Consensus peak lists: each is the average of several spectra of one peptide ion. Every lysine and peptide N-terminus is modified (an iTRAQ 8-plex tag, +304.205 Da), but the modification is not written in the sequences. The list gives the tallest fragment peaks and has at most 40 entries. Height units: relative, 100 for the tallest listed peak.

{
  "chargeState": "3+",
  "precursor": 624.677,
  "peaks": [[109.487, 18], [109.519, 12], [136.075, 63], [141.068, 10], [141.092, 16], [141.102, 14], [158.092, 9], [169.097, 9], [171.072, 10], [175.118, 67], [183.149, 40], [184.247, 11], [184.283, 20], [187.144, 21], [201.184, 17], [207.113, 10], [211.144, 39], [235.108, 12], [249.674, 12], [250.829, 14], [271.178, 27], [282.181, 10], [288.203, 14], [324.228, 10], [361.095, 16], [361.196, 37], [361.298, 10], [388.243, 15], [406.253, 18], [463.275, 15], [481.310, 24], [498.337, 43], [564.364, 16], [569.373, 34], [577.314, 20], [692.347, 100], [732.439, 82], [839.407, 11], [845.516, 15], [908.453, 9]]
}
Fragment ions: [(175.12, "y1 +R"), (288.20, "y2 +I"), (498.34, "y4 +PL"), (249.67, "y4^2"), (569.37, "y5 +A"), (732.44, "y6 +Y"), (845.52, "y7 +L"), (406.25, "b1 +T"), (463.28, "b2 +G"), (577.31, "b3 +N"), (692.35, "b4 +D"), (839.41, "b5 +F"), (158.09, "y1-NH3"), (271.18, "y2-NH3"), (481.31, "y4-NH3"), (908.45, "b6-H2O"), (141.10, "internal AP-CO"), (169.10, "internal AP"), (183.15, "internal PL-CO"), (207.11, "internal FS-CO"), (211.14, "internal PL"), (235.11, "internal FS"), (282.18, "internal APL"), (324.23, "internal PLI"), (136.08, "immonium Y")]
Rank 1: TGNDFSTLYAPLIR
ID confidence: 0.99
Alternative assignments: nothing close
Chemical formula: C78[13C]7H134N21[15N]O25
Calculated mass: 1871.0096 Da
Matched intensity: 74%
Species: Arabidopsis thaliana
Order not shown by the fragments: S6-T7, P11-L12

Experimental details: Species: Arabidopsis thaliana. Fragmentation | HCD.